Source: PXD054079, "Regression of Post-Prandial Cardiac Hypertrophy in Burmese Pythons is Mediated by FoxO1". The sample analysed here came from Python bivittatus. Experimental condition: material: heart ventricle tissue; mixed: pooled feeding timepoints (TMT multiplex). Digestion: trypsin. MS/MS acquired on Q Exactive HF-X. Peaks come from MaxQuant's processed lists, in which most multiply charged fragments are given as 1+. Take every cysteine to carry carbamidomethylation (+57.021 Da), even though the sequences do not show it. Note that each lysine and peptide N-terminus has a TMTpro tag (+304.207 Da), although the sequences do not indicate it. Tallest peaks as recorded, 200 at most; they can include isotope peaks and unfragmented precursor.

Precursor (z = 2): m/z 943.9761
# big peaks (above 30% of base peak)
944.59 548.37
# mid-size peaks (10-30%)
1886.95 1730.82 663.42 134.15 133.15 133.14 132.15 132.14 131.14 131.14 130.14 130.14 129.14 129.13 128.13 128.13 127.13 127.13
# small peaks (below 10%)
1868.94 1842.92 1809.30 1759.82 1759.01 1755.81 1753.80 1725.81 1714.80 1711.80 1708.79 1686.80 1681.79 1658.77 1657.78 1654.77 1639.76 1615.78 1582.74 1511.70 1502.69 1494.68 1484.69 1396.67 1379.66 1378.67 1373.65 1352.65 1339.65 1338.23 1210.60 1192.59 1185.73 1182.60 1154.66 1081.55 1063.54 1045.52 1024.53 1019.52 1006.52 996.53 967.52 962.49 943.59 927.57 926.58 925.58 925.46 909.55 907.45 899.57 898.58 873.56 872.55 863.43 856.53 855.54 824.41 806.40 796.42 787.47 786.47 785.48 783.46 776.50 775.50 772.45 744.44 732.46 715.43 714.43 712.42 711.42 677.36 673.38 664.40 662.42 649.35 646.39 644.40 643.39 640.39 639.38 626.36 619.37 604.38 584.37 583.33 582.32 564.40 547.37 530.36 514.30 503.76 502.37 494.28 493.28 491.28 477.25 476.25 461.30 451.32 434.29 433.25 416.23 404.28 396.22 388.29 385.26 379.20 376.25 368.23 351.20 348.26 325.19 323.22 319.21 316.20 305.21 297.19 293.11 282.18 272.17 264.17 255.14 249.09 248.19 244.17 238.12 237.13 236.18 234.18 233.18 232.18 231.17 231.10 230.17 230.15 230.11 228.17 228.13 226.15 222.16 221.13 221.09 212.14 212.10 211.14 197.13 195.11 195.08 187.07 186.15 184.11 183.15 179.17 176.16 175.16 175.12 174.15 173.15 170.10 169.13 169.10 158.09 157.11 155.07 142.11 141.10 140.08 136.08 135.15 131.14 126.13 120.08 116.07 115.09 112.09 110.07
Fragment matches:
175.12 y1 +R
272.17 y2 +P
385.26 y3 +L
514.30 y4 +E
677.36 y5 +Y
806.40 y6 +E
863.43 y7 +G
962.49 y8 +V
1063.54 y9 +T
1339.65 y11 +EF
1396.67 y12 +G
1511.70 y13 +D
376.25 b1 +A
491.28 b2 +D
824.41 b5 +GEF
925.46 b6 +T
1024.53 b7 +V
1081.55 b8 +G
1373.65 b10 +EY
1502.69 b11 +E
1615.78 b12 +L
157.11 y1-H2O
158.09 y1-NH3
255.14 y2-NH3
368.23 y3-NH3
1045.52 y9-H2O
1378.67 y12-H2O
1494.68 y13-NH3
907.45 b6-H2O
1006.52 b7-H2O
1192.59 b9-H2O
1484.69 b11-H2O
348.26 a1
796.42 a5
996.53 a7
1886.95 precursor
112.09 Imm-R-NH3
120.08 Imm-F
136.08 Imm-Y
305.21 cleaved tag
126.13 reporter
127.13 reporter
127.13 reporter
128.13 reporter
128.13 reporter
129.13 reporter
129.14 reporter
130.14 reporter
130.14 reporter
131.14 reporter
131.14 reporter
131.14 reporter
132.14 reporter
132.15 reporter
133.14 reporter
133.15 reporter
134.15 reporter
135.15 reporter
Putative peptide: ADGEFTVGEYELPR
Confidence in the match: high, 90%
Backbone bonds with an ion: 12 of 13
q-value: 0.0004
From protein: Alpha-2-macroglobulin-like protein 1 isoform X1 (LOC112540856, A0A9F5IQ02)
Residues: 218-231
Protein's organism: Python bivittatus
Precursor neutral mass: 1885.938 Da
Order not shown by the fragments: E4-F5